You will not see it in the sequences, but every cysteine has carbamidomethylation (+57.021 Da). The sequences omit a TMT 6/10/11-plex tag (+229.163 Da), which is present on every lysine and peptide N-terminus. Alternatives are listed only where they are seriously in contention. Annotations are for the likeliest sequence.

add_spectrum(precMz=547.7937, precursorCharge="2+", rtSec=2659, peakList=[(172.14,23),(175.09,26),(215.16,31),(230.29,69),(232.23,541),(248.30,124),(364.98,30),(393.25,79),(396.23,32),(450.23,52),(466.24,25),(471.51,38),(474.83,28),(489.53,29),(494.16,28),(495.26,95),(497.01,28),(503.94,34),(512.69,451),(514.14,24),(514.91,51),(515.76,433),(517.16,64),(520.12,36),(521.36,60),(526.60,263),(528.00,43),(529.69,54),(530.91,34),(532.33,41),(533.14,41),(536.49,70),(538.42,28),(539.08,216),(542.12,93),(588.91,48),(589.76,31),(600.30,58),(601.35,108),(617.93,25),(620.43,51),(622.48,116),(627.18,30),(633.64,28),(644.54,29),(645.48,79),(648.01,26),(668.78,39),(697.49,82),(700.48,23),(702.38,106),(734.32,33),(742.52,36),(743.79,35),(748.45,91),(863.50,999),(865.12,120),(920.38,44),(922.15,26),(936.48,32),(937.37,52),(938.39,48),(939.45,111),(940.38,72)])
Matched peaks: y1 175.09, y2-NH3 215.16, y2 232.23, b1 393.25, b2 450.23, a3 521.36, precursor-H2O²⁺ 539.08, b4 620.43, y7 702.38, b5 748.45, b6 863.50
Match: YGVAQDGR, probability 0.98
Modified residues: only the fixed ones
Precursor error: +0.9 ppm
Matched intensity: 38%
From protein: Myotubularin-related protein 14 (PAPYR_4546, A0ABQ8UJV5)
Neutral mass: 1093.573 Da
Residues the ladder does not order: V3-A4

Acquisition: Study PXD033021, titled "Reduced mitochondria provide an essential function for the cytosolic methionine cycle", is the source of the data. Species: Paratrimastix pyriformis. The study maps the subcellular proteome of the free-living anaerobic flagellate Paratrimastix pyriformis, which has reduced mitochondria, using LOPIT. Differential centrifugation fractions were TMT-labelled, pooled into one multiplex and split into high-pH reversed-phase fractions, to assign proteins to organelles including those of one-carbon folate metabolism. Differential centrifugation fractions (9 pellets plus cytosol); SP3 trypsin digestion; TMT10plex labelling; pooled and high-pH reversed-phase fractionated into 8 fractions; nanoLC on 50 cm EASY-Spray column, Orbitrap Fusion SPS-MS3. Recorded for this sample: material: cells; tmt channels: differential centrifugation subcellular fractions (LOPIT). Enzyme: trypsin. Acquisition: CID on Orbitrap Fusion. The fragment scans are low resolution (about ±0.5 m/z).